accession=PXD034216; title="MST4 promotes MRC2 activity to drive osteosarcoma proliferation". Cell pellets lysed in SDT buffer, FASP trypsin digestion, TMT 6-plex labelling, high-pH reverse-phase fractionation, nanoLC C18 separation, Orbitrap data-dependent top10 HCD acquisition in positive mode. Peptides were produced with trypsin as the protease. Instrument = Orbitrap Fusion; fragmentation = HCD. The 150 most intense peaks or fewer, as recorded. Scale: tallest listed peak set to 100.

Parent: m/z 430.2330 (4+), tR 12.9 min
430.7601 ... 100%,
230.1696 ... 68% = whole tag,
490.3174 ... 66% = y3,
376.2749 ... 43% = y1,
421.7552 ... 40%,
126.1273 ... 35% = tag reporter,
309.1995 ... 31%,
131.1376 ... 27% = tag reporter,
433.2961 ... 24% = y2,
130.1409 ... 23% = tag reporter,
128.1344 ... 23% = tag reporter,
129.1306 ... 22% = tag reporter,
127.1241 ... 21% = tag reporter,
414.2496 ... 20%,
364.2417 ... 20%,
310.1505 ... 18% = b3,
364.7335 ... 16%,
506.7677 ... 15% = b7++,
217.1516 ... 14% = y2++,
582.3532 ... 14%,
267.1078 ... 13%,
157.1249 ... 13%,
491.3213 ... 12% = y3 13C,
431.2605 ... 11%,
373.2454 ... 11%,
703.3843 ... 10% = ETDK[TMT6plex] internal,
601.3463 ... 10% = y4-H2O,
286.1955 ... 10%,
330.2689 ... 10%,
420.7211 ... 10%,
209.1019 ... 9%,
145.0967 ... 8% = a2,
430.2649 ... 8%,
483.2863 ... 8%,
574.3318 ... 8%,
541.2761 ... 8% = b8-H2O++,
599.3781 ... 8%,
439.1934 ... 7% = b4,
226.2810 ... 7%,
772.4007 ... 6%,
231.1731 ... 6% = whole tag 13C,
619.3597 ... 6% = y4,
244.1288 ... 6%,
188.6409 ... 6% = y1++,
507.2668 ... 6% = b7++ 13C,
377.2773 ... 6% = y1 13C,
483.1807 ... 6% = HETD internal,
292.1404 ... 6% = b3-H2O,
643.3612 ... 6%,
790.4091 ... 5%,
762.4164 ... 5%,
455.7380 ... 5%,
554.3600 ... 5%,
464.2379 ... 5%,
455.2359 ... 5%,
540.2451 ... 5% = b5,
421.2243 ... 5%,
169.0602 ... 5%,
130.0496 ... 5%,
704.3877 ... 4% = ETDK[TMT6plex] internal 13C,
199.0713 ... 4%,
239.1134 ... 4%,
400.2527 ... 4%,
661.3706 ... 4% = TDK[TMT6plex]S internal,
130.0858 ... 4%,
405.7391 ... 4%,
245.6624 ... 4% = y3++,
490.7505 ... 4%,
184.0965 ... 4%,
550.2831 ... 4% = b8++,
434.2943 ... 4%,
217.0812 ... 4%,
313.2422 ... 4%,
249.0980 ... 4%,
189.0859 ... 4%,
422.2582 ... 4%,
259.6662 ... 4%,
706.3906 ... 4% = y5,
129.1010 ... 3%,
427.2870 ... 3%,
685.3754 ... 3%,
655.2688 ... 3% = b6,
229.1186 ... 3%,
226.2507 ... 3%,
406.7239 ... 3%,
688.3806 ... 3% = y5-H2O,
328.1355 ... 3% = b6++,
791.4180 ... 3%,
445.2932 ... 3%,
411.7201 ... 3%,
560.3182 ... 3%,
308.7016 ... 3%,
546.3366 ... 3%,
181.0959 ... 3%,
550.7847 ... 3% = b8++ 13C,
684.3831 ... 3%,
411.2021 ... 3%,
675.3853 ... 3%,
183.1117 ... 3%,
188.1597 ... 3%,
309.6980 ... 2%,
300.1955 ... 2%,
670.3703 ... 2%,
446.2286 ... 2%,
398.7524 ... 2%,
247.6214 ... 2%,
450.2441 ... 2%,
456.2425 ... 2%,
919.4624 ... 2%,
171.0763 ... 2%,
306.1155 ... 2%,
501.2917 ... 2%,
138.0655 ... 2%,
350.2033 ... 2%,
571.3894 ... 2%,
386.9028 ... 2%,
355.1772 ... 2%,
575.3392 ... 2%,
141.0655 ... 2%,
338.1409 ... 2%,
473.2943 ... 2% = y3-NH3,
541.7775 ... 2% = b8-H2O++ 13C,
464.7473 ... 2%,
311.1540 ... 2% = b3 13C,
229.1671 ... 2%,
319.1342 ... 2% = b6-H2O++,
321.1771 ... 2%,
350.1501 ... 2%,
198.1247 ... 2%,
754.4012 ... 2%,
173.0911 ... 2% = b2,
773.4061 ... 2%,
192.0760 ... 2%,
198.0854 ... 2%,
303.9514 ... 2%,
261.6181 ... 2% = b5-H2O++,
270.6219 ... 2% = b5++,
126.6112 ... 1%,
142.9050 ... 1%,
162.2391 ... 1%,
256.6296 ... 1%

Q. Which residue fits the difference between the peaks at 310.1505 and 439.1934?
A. Measured gap 129.0429 versus residue mass 129.0426: a match to glutamate (E).

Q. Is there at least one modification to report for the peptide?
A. Yes, record a TMT 6/10/11-plex tag on K7 and a TMT 6/10/11-plex tag on K12.

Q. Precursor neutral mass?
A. Neutral mass = 4 × (m/z − 1.00728) = 1716.903 Da.

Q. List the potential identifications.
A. TAHETDK[TMT6plex]SEGGK[TMT6plex]
Confidence in the match: 0.99

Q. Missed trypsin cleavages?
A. The missed-cleavage count is 1, with no cut after K7.